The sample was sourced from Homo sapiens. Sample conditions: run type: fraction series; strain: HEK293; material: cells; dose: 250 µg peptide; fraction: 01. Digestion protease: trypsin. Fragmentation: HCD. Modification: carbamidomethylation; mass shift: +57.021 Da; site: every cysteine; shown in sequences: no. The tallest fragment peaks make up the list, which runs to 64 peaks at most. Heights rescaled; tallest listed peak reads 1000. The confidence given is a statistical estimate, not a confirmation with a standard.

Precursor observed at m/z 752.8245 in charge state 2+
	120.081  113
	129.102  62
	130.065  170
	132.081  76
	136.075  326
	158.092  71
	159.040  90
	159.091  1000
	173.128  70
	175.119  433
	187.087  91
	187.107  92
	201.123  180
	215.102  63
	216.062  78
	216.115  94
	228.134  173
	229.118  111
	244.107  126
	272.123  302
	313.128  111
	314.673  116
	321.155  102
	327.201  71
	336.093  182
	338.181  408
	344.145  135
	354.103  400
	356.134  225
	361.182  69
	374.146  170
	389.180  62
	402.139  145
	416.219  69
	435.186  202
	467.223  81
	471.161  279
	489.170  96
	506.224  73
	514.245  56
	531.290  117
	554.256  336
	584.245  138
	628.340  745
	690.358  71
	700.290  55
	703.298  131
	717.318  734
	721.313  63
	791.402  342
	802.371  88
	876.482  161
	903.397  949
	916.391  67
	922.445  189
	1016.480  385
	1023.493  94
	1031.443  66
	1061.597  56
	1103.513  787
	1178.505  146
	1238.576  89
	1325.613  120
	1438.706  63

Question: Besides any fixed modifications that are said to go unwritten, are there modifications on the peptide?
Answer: Yes, this peptide carries carbamylation on the N-terminus.

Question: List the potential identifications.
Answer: [Carbamyl]-DGWSLWYSEYR
ID confidence: high

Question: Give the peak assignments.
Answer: Imm-Y = 136.075, y1-NH3 = 158.092, b1 = 159.040, Imm-W = 159.091, internal-SL-CO = 173.128, y1 = 175.119, internal-SL = 201.123, b2 = 216.062, internal-GW-CO = 216.115, internal-GW = 244.107, y2-NH3 = 321.155, y2 = 338.181, a3 = 374.146, b3 = 402.139, y3 = 467.223, b4-H2O = 471.161, b4 = 489.170, y4 = 554.256, b5-H2O = 584.245, y5-NH3 = 700.290, y5 = 717.318, y6 = 903.397, y7 = 1016.480, y8 = 1103.513

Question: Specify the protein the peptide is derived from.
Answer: Elongation factor 1-gamma (EEF1G, P26641), residues 317 to 327.